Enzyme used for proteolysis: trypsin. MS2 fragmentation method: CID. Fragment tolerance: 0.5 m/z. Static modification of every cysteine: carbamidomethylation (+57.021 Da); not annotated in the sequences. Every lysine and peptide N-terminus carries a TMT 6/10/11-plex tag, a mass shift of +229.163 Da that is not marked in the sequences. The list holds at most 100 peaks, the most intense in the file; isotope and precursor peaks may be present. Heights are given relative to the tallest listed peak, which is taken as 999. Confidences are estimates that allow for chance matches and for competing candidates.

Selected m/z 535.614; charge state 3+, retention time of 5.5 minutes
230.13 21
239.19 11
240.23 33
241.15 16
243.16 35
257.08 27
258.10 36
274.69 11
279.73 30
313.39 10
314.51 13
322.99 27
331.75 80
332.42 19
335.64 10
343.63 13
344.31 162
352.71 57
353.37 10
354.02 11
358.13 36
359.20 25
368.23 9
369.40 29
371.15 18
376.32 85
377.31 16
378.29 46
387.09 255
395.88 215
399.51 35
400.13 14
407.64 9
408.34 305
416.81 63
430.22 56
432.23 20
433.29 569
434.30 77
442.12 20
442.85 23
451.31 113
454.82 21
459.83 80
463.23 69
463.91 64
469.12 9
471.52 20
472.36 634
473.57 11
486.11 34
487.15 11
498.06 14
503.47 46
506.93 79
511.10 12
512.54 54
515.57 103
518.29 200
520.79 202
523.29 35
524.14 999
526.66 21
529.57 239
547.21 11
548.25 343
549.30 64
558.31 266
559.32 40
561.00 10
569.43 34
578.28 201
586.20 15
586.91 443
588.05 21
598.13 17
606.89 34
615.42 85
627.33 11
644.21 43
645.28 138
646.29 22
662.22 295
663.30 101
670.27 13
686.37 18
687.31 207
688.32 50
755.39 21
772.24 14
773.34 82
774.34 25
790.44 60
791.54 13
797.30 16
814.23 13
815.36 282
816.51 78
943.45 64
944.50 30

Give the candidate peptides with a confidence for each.
1. EAQEQQNDGK, confident

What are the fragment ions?
344.31	b4++
376.32	y1
377.31	y1 isotope
395.88	y5++
408.34	b5++
430.22	b2
433.29	y2
434.30	y2 isotope
459.83	y6++
472.36	b6++
524.14	y7++
548.25	y3
549.30	y3 isotope
558.31	b3
559.32	b3 isotope
586.91	b8++
615.42	b9++
645.28	y4-NH3
646.29	y4-NH3 isotope
662.22	y4
663.30	y4 isotope
687.31	b4
688.32	b4 isotope
773.34	y5-NH3
774.34	y5-NH3 isotope
790.44	y5
791.54	y5 isotope
815.36	b5
816.51	b5 isotope
943.45	b6
944.50	b6 isotope